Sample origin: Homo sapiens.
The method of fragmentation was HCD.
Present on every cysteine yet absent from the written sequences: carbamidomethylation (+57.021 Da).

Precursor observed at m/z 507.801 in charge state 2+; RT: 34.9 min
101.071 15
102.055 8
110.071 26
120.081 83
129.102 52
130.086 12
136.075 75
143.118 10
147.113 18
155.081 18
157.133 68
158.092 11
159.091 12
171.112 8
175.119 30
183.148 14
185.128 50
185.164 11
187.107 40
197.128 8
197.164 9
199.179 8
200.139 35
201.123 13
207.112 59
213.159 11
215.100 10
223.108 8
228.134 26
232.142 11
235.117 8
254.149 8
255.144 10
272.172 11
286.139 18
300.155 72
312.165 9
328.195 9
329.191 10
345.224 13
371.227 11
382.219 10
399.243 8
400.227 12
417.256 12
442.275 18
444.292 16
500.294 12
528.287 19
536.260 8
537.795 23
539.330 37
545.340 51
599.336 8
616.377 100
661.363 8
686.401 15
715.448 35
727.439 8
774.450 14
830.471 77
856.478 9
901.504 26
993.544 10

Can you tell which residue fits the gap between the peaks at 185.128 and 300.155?
A gap of 115.027 fits aspartate (D), residue mass 115.027.

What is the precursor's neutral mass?
Neutral mass: 1013.587 Da; formula: (m/z − 1.00728) × 2.

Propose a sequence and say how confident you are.
LADVATVLGR - 0.99

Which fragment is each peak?
y1 at 175.12 | y2 at 232.14 | y3 at 345.22 | y4 at 444.29 | y5 at 545.34 | y6 at 616.38 | y7 at 715.45 | y8 at 830.47 | y9 at 901.50 | b2 at 185.13 | b3 at 300.16 | y1-NH3 at 158.09 | y3-NH3 at 328.20 | a2 at 157.13 | int. ADV at 286.14 | int. VATV at 371.23